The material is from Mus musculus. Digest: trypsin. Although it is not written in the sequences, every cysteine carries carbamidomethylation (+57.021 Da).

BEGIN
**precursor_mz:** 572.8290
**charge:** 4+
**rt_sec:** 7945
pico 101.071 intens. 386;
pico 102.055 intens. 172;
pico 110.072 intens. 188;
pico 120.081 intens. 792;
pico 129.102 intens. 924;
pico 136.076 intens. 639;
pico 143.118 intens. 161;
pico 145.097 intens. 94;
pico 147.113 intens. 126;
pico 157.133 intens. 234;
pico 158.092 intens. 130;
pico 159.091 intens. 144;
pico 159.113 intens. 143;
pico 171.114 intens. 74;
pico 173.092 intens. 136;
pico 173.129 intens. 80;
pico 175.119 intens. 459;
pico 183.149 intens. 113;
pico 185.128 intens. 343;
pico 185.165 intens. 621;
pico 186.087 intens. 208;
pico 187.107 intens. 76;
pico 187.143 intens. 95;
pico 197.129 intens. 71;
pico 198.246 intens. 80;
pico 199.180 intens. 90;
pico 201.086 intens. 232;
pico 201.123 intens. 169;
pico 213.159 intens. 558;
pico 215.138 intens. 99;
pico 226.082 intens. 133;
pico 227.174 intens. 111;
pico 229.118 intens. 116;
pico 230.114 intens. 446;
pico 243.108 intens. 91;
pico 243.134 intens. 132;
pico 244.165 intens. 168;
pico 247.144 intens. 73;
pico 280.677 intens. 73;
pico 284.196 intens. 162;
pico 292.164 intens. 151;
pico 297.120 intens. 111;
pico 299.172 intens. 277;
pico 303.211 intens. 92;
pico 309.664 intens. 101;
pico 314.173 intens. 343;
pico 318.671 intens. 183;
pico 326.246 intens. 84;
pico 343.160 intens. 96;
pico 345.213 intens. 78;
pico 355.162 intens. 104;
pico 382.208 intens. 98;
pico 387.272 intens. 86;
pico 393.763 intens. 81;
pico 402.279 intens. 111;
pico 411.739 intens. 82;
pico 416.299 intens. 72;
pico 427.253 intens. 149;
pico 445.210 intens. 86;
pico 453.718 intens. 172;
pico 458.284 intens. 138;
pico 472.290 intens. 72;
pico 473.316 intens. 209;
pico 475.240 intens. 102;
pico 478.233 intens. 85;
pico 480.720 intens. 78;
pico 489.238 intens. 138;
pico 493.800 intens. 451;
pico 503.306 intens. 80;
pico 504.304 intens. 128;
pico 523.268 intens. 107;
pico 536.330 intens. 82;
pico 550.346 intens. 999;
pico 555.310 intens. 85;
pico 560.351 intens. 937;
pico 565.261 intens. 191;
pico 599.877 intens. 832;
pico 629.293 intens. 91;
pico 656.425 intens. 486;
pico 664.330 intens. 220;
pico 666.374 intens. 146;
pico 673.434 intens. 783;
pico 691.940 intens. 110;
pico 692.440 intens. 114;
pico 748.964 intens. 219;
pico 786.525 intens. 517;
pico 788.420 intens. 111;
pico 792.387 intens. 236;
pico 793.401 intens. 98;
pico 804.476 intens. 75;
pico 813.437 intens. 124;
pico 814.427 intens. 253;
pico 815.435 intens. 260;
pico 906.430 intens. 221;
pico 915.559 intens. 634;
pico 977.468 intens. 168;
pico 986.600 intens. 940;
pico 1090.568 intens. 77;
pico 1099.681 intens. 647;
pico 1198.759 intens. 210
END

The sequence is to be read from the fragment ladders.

Neutral mass 2287.287 Da (precursor m/z 572.8290, 4+).

Here is the y series, read from the C-terminus and starting from water plus a proton (19.018):
y1 175.119: +156.101 = R
y2 303.211: +128.092 = K
y3 402.279: +99.068 = V
y4 473.316: +71.037 = A
y5 560.351: +87.035 = S
y6 673.434: +113.083 = L/I
y7 786.525: +113.091 = L/I
y8 915.559: +129.034 = E
y9 986.600: +71.041 = A
y10 1099.681: +113.081 = L/I
y11 1198.759: +99.078 = V
Mass difference, last y ion to MH+: 1089.54 = residues left unassigned

b ions, from the N-terminus, starting at a proton (1.007):
b2 292.164: +291.157 = possibly K + Y (order not shown)
b 478.233: +186.069 = possibly W, or A + D, or E + G (order not shown)
b 565.261: +87.028 = S
b 664.330: +99.069 = V
b 792.387: +128.057 = Q
b 906.430: +114.043 = N
b 977.468: +71.038 = A
b 1090.568: +113.100 = L/I

Together the steps give (291.157 Da)(186.069 Da)SVQNALVLAELLSAVKR, with each open stretch written as its mass. L = Leu or Ile.

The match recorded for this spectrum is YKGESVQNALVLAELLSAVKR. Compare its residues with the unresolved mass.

- YK: calculated 291.158, observed 291.157
- GE: calculated 186.064, observed 186.069
Total: 2287.290 Da calculated, 2287.287 Da from the precursor.

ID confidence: confident, 99%
Annotation:
* 101.071 = immonium Q
* 102.055 = immonium E
* 136.076 = immonium Y
* 143.118 = AV-CO internal
* 157.133 = AL-CO internal
* 158.092 = y1-NH3
* 159.113 = SV-CO internal
* 171.114 = AV internal
* 173.092 = AE-CO internal
* 173.129 = LS-CO internal
* 175.119 = y1
* 185.128 = AL internal
* 185.165 = LV-CO internal
* 186.087 = NA internal
* 187.107 = SV internal
* 199.180 = LL-CO internal
* 201.086 = AE internal
* 201.123 = LS internal
* 213.159 = LV internal
* 215.138 = EL-CO internal
* 227.174 = LL internal
* 243.108 = QN internal
* 243.134 = EL internal
* 280.677 = y5++
* 284.196 = ALV internal
* 292.164 = b2
* 299.172 = NAL internal
* 303.211 = y2
* 314.173 = LAE internal
* 326.246 = LVL internal
* 393.763 = y7++
* 402.279 = y3
* 427.253 = LAEL internal
* 445.210 = b8-NH3++
* 453.718 = b8++
* 458.284 = y8++
* 473.316 = y4
* 478.233 = b4
* 480.720 = b9-NH3++
* 489.238 = b9++
* 493.800 = y9++
* 550.346 = y10++
* 560.351 = y5
* 565.261 = b5
* 599.877 = y11++
* 656.425 = y12++
* 664.330 = b6
* 666.374 = y19+++
* 673.434 = y6
* 691.940 = y13++
* 692.440 = y13++ M+1
* 748.964 = y14++
* 786.525 = y7
* 792.387 = b7
* 804.476 = y15-NH3++
* 906.430 = b8
* 915.559 = y8
* 977.468 = b9
* 986.600 = y9
* 1090.568 = b10
* 1099.681 = y10
* 1198.759 = y11